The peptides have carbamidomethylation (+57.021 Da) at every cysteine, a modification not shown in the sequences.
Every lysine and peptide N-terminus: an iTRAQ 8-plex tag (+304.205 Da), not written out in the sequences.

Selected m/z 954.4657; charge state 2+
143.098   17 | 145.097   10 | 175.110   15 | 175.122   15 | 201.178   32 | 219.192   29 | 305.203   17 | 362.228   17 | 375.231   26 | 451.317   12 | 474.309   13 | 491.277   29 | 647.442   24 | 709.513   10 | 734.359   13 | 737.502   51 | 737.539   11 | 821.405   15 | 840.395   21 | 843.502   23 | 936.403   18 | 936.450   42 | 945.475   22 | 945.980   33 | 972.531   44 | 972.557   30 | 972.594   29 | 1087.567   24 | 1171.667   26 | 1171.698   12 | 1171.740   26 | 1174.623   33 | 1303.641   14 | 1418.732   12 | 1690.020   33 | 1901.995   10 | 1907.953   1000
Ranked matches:
1. GENESDEQGAIVTVR: 0.99
Calculated monoisotopic mass: 1906.9539 Da
Precursor error: -19.4 ppm
Bonds covered: 10 of 14
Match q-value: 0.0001
Neutral mass: 1906.917 Da
Stretches of unproven order: Q8-I11, T13-V14
Marked peaks: 175.122 [y1] | 375.231 [y3] | 474.309 [y4] | 843.502 [y8] | 972.557 [y9] | 1087.567 [y10] | 1174.623 [y11] | 1303.641 [y12] | 362.228 [b1] | 491.277 [b2] | 734.359 [b4] | 821.405 [b5] | 936.403 [b6] | 945.475 [parent-H2O²⁺] | 945.980 [parent-NH3²⁺] | 1907.953 [parent]

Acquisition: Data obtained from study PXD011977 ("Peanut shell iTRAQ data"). The analysed material came from Arachis hypogaea. Sample conditions: run type: fraction series; material: shell; extract: high-pH reversed-phase peptide fraction; itraq channels: mixed treatment conditions. The digest was prepared with trypsin. Instrument: TripleTOF 5600.